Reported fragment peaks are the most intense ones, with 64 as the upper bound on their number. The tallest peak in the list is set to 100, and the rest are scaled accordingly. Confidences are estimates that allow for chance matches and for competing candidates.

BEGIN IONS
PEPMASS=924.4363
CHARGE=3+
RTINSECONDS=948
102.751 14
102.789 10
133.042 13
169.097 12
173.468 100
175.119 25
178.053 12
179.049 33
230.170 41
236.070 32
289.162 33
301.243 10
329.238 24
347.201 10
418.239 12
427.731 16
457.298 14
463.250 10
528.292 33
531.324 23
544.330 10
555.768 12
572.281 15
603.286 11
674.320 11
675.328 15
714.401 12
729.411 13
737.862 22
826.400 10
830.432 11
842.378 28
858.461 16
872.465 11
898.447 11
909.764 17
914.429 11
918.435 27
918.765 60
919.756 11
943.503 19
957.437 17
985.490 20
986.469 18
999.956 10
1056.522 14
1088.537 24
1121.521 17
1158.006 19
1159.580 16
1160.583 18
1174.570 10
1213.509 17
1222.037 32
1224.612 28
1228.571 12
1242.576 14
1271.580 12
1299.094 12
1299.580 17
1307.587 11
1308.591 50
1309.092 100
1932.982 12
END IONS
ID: no reliable match
Neutral mass: 2770.287 Da

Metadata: Species of origin: Thermochaetoides thermophila. Sample details: strain: CGMCC 3.17990; material: mycelium; medium: CCM medium; time: 3 days growth; temperature: 30, 50 and 55 °C mixed in one TMT set; fraction: 2. The enzyme used for digestion was trypsin. The measurements used Q Exactive Plus as the mass spectrometer and HCD for fragmentation.